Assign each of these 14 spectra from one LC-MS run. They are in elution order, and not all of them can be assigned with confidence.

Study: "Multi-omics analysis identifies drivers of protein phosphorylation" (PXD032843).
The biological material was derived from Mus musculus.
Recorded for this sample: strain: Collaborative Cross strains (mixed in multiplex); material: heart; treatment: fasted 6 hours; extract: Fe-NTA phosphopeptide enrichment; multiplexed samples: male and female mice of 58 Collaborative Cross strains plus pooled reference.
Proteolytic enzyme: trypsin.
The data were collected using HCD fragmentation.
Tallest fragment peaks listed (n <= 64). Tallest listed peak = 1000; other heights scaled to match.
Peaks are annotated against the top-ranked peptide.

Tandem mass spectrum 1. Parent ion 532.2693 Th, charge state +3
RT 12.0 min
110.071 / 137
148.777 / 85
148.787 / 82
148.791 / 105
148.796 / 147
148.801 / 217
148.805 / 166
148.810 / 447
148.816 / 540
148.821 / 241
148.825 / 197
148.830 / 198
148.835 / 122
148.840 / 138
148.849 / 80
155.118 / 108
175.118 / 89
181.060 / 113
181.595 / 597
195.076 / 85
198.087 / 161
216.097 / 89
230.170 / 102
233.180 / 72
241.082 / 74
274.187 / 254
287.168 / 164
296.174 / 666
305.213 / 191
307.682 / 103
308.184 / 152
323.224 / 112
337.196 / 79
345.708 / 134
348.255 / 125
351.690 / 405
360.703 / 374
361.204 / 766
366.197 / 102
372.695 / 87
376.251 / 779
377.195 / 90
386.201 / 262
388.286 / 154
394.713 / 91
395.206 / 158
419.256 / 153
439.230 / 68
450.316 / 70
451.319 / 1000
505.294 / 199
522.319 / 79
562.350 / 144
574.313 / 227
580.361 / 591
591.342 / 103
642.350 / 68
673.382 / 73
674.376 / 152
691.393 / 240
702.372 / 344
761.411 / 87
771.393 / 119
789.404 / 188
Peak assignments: 451.319 (y1 +K(tmtpro)), 580.361 (y2 +E), 376.251 (b1 +(tmtpro)-A), 505.294 (b2 +E), 562.350 (y2-H2O), 691.393 (y3-NH3), 345.708 (y3-H2O++), 574.313 (b3-H3PO4), 702.372 (b4-H3PO4), 789.404 (b5-H3PO4), 348.255 (a1), 305.213 (intact tag)
Proposed sequence: (tmtpro)-AES(ph)QSQEK(tmtpro)
P(correct): 80%
Could also be: none

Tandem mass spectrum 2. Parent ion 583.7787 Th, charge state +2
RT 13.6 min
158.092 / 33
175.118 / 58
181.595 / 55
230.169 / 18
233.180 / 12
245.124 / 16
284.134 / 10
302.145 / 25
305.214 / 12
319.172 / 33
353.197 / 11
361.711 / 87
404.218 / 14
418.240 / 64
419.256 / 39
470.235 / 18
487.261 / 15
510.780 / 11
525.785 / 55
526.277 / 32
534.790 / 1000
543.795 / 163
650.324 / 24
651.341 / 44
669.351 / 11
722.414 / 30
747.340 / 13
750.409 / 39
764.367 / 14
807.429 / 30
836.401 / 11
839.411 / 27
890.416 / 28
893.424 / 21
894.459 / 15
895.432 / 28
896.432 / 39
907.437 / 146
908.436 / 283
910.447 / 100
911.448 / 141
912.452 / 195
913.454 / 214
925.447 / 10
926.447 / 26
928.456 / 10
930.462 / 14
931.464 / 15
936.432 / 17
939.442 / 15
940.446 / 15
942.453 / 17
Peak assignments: 175.118 (y1 +R), 319.172 (y3 +GS), 418.240 (y4 +V), 158.092 (y1-NH3), 245.124 (y2-NH3), 302.145 (y3-NH3), 487.261 (y5-H3PO4), 651.341 (b4-H3PO4), 750.409 (b5-H3PO4), 807.429 (b6-H3PO4), 894.459 (b7-H3PO4), 534.790 (prec-H3PO4++), 305.214 (intact tag)
Proposed sequence: (tmtpro)-YGGS(ph)VGSR
P(correct): 40%
Could also be: none

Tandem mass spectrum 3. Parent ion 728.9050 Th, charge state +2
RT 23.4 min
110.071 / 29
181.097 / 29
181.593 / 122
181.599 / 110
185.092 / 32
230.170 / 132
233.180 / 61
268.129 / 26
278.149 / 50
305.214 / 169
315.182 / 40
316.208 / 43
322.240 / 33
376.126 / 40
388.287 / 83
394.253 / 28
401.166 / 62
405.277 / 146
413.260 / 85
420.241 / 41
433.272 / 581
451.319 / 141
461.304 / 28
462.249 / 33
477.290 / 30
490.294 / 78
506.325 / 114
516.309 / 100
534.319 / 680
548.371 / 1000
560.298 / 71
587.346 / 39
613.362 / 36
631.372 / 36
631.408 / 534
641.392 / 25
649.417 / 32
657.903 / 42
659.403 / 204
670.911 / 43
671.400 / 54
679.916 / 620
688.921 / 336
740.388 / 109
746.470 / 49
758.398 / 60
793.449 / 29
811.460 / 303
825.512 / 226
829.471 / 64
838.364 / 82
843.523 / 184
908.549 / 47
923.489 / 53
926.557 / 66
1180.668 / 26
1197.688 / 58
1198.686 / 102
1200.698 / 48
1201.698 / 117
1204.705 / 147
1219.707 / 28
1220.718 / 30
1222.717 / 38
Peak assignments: 451.319 (y1 +K(tmtpro)), 923.489 (y5), 462.249 (y5++), 433.272 (b1 +(tmtpro)-Q), 534.319 (b2 +T), 631.372 (b3 +P), 631.408 (y3-H3PO4), 825.512 (y5-H3PO4), 413.260 (y5-H3PO4++), 926.557 (y6-H3PO4), 516.309 (b2-H2O), 613.362 (b3-H2O), 405.277 (a1), 506.325 (a2), 679.916 (prec-H3PO4++), 376.126 (internal PPT(ph)), 305.214 (intact tag)
Proposed sequence: (tmtpro)-QTPPPT(ph)K(tmtpro)
P(correct): 50%
Could also be: (tmtpro)-QTPPT(ph)PK(tmtpro) - 15%

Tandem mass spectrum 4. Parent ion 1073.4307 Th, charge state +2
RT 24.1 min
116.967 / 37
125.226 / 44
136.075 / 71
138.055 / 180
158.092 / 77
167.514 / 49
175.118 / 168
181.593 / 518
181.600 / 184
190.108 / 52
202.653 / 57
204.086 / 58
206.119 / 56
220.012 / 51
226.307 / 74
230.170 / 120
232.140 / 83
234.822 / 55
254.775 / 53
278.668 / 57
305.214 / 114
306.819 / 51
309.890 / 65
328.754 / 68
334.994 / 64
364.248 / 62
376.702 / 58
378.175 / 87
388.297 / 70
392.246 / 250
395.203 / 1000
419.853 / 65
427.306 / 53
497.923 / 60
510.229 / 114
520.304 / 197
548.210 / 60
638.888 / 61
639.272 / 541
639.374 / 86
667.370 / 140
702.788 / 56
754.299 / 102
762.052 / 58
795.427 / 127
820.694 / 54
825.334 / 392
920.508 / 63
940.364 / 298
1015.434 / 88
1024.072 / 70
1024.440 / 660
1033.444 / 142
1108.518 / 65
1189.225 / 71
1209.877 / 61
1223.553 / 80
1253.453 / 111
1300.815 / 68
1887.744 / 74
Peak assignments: none made
Proposed sequence: unidentified

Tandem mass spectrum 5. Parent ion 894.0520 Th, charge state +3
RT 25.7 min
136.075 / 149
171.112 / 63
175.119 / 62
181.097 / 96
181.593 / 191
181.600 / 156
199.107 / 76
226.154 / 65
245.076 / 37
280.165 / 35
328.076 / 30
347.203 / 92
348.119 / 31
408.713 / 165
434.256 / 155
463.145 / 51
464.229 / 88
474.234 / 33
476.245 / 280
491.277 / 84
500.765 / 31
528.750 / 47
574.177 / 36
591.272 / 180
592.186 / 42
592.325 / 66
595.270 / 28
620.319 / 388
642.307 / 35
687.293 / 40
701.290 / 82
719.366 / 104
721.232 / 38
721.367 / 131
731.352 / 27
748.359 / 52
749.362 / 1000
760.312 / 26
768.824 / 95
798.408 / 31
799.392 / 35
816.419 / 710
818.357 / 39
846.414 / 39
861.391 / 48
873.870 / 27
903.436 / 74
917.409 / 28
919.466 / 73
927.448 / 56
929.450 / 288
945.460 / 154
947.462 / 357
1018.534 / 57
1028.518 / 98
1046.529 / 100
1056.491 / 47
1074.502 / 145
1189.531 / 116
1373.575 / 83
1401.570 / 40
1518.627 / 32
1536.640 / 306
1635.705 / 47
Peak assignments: 175.119 (y1 +R), 1536.640 (y13), 768.824 (y13++), 1635.705 (y14 +V), 818.357 (y14++), 1518.627 (y13-H2O), 760.312 (y13-NH3++)
Proposed sequence: (ac)-MNRATGDPC(cam)VSGGM(ox)WGHRGS(ph)RPR
P(correct): 40%
Could also be: (ac)-MNRATGDPC(cam)VS(ph)GGM(ox)WGHRGSRPR - 15%

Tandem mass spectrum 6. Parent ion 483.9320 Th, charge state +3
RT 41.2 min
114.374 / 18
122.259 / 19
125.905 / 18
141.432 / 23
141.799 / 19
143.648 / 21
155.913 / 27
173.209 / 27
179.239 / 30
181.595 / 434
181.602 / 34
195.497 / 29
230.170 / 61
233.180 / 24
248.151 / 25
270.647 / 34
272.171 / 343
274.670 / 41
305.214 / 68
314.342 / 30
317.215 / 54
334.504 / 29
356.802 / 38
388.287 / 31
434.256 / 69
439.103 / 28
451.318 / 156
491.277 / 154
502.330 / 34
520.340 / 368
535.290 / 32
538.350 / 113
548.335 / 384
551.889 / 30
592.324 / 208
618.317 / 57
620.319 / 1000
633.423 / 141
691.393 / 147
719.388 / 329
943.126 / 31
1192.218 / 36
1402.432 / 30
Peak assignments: 451.318 (y1 +K(tmtpro)), 618.317 (y2 +S(ph)), 434.256 (b1 +(tmtpro)-E), 491.277 (b2 +G), 620.319 (b3 +E), 719.388 (b4 +V), 520.340 (y2-H3PO4), 633.423 (y3-H3PO4), 317.215 (y3-H3PO4++), 592.324 (a3), 691.393 (a4), 305.214 (intact tag)
Proposed sequence: (tmtpro)-EGEVIS(ph)K(tmtpro)
P(correct): 98%
Could also be: none

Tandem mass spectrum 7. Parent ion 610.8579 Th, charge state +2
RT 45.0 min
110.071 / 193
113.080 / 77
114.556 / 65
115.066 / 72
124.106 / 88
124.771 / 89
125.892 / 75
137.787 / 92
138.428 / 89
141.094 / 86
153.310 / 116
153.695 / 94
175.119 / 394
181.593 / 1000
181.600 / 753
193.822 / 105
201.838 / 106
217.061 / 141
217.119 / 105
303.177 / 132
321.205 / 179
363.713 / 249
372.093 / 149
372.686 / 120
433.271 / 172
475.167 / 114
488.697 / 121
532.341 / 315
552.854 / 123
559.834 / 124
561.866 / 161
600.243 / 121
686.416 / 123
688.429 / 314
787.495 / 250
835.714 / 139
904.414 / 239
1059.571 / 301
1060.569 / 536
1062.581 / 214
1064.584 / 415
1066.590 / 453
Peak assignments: 175.119 (y1 +R), 303.177 (y2 +Q), 433.271 (b1 +(tmtpro)-Q), 688.429 (b4 +IAA), 787.495 (b5 +V)
Proposed sequence: (tmtpro)-QIAAVMQR
P(correct): 80%
Could also be: none

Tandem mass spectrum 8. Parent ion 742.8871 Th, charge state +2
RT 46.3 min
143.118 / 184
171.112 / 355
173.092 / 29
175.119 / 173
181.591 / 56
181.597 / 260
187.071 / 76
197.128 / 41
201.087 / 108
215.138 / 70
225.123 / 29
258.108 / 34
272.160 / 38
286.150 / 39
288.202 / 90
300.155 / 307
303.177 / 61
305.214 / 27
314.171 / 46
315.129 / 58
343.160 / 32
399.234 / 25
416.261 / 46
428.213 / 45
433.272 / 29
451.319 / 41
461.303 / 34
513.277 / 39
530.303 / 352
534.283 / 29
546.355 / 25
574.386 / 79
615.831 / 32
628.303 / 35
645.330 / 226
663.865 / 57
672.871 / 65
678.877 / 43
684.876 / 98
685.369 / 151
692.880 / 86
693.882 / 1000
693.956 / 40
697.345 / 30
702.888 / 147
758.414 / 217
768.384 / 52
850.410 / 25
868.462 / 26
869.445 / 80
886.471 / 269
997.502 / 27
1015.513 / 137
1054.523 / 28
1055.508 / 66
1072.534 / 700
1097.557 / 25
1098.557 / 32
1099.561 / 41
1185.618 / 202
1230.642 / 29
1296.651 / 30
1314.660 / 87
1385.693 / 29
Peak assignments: none made
Proposed sequence: unidentified

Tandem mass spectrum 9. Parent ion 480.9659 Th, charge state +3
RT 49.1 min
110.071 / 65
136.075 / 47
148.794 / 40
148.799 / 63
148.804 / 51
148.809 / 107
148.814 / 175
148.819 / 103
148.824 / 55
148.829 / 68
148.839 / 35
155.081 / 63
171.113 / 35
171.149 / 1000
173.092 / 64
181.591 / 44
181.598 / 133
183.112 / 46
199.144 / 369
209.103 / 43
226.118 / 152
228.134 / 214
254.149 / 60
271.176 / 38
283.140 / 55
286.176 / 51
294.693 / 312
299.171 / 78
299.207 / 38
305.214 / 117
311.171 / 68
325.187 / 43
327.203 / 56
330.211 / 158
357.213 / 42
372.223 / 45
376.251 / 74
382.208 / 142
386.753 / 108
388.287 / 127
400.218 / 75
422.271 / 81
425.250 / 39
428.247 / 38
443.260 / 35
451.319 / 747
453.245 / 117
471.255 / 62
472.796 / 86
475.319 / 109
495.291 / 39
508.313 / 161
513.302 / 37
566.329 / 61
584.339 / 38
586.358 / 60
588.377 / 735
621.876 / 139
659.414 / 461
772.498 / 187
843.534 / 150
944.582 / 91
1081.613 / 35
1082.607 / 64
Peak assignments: none made
Proposed sequence: not identified

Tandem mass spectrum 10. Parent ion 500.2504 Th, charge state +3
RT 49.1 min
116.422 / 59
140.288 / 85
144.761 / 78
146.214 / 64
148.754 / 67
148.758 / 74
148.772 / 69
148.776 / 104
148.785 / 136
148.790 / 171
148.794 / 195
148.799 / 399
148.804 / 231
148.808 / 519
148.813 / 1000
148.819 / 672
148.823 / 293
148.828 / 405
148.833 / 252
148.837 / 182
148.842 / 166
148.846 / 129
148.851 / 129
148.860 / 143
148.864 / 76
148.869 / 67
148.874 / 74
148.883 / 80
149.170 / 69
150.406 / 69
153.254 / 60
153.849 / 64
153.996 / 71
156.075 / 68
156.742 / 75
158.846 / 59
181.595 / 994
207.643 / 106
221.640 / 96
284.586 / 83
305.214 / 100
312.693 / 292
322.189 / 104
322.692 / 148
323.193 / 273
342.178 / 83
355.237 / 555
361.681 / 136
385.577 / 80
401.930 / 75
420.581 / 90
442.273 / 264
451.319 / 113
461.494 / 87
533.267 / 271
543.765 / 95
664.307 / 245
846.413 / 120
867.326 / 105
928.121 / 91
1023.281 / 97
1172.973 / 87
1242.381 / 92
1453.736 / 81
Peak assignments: 533.267 (y5), 664.307 (y6 +M), 442.273 (b1 +(tmtpro)-H), 221.640 (b1++), 361.681 (b3++ +LS(ph)), 342.178 (y3-NH3), 846.413 (y8-H3PO4), 312.693 (b3-H3PO4++), 305.214 (intact tag)
Proposed sequence: (tmtpro)-HLS(ph)LMSSPSR
P(correct): 70%
Could also be: none

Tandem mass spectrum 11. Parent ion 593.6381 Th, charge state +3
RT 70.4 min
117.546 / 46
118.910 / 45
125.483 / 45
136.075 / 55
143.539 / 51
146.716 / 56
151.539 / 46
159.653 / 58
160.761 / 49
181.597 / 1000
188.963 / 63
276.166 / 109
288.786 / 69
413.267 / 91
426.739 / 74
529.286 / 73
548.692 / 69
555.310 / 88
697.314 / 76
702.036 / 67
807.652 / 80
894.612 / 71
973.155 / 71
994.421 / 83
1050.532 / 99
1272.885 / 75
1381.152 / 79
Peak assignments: none made
Proposed sequence: unknown

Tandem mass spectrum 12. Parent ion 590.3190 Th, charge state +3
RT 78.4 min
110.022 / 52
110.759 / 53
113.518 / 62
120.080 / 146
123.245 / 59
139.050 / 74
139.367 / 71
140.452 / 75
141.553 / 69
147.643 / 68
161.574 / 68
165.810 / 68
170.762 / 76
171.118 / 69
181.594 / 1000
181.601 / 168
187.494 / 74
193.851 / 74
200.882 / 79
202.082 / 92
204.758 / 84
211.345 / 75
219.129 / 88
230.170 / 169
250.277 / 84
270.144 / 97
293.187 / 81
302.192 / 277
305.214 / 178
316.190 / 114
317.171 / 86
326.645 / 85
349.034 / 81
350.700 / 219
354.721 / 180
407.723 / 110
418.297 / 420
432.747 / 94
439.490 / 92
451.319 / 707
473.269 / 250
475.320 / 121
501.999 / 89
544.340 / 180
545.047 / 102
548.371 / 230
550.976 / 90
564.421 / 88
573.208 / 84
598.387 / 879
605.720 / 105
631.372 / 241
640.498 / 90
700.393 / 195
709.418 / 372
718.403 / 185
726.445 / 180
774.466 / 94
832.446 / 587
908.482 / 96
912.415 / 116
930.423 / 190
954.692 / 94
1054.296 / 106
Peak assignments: 451.319 (y1 +K(tmtpro)), 598.387 (y2 +F), 726.445 (y3 +Q), 418.297 (b1 +(tmtpro)-L), 475.320 (b2 +G), 930.423 (b6), 709.418 (y3-NH3), 544.340 (b3-H3PO4), 631.372 (b4-H3PO4), 718.403 (b5-H3PO4), 832.446 (b6-H3PO4), 912.415 (b6-H2O), 202.082 (internal SN), 120.080 (Imm-F), 305.214 (intact tag)
Proposed sequence: (tmtpro)-LGS(ph)SSNLQFK(tmtpro)
P(correct): 85%
Could also be: (tmtpro)-LGSS(ph)SNLQFK(tmtpro) - 15%

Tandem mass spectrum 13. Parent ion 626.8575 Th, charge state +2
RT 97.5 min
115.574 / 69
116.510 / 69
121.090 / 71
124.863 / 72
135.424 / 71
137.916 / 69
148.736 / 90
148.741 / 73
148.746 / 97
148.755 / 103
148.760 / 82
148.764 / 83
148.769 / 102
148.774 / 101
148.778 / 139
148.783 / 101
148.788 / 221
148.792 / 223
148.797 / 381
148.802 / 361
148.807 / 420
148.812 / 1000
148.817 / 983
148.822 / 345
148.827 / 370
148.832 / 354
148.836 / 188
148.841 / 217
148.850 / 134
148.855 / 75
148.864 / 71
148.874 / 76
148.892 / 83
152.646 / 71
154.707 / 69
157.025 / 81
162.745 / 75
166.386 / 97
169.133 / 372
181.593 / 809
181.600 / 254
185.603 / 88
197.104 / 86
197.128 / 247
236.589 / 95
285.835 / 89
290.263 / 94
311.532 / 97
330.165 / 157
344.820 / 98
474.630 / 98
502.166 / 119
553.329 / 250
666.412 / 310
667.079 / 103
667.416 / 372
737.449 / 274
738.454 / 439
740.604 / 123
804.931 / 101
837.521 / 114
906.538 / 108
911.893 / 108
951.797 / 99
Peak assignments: none made
Proposed sequence: unassigned

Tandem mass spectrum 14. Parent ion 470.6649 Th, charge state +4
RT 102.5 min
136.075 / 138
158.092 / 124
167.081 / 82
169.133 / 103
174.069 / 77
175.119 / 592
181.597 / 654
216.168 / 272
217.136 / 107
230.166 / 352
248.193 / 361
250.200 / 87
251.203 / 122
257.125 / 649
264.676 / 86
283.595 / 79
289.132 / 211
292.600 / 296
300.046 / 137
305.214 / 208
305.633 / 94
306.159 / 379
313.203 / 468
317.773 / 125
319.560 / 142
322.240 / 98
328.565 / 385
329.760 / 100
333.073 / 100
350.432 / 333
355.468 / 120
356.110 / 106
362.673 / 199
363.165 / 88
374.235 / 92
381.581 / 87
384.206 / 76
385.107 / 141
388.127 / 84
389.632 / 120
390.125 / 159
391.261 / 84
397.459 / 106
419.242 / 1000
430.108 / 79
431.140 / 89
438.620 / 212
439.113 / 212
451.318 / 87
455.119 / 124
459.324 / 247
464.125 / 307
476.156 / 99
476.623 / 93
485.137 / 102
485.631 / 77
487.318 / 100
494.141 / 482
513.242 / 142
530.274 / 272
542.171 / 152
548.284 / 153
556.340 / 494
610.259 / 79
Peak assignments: none made
Proposed sequence: none found